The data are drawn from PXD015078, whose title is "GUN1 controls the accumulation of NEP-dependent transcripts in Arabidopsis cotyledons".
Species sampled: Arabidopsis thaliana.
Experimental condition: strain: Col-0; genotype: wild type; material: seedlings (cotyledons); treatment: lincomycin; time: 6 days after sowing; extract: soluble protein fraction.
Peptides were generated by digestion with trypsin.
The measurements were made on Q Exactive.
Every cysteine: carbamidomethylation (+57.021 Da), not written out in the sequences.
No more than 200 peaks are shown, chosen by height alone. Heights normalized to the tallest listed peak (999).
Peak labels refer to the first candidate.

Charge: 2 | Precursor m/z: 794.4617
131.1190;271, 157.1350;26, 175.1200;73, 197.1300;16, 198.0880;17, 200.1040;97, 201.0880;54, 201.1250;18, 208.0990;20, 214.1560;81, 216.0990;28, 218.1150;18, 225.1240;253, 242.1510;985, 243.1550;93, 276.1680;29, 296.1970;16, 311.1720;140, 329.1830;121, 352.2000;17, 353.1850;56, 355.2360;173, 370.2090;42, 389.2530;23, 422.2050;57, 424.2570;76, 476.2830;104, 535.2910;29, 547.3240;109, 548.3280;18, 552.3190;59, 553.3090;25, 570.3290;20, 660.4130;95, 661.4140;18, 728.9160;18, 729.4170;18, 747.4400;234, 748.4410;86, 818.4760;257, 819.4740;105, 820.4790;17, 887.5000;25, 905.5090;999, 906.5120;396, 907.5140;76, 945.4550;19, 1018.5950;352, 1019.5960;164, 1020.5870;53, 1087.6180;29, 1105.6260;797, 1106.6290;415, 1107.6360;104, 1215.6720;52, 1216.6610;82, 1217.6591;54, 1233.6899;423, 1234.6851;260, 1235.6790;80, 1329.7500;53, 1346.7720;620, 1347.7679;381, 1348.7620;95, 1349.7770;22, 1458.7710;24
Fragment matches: 175.1200 [y1] | 198.0880 [internal-QS-H2O] | 201.1250 [internal-SI] | 214.1560 [a2] | 216.0990 [internal-QS] | 225.1240 [b2-NH3] | 242.1510 [b2] | 243.1550 [b2 iso1] | 276.1680 [y2] | 311.1720 [internal-LQS-H2O] | 329.1830 [internal-LQS] | 355.2360 [b3] | 370.2090 [internal-QLQ] | 389.2530 [y3] | 476.2830 [y4] | 547.3240 [y5] | 548.3280 [y5 iso1] | 552.3190 [b5-H2O] | 570.3290 [b5] | 660.4130 [y6] | 661.4140 [y6 iso1] | 728.9160 [y14-H2O²⁺] | 729.4170 [y14-H2O²⁺ iso1] | 747.4400 [y7] | 748.4410 [y7 iso1] | 818.4760 [y8] | 819.4740 [y8 iso1] | 820.4790 [y8 iso2] | 887.5000 [y9-H2O] | 905.5090 [y9] | 906.5120 [y9 iso1] | 907.5140 [y9 iso2] | 1018.5950 [y10] | 1019.5960 [y10 iso1] | 1087.6180 [y11-H2O] | 1105.6260 [y11] | 1106.6290 [y11 iso1] | 1107.6360 [y11 iso2] | 1215.6720 [y12-H2O] | 1216.6610 [y12-NH3] | 1217.6591 [y12-NH3 iso1] | 1233.6899 [y12] | 1234.6851 [y12 iso1] | 1235.6790 [y12 iso2] | 1329.7500 [y13-NH3] | 1346.7720 [y13] | 1347.7679 [y13 iso1] | 1348.7620 [y13 iso2] | 1349.7770 [y13 iso3]
Likeliest peptide: IQLQSISASLASLTR (prob. 99%)
Mods: none | Calculated mass: 1586.8992 Da | Precursor error: +6.1 ppm | Share of listed intensity explained: 91% | Backbone bonds with an ion: 13 of 14 | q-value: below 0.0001 | Stretches of unproven order: I1-Q2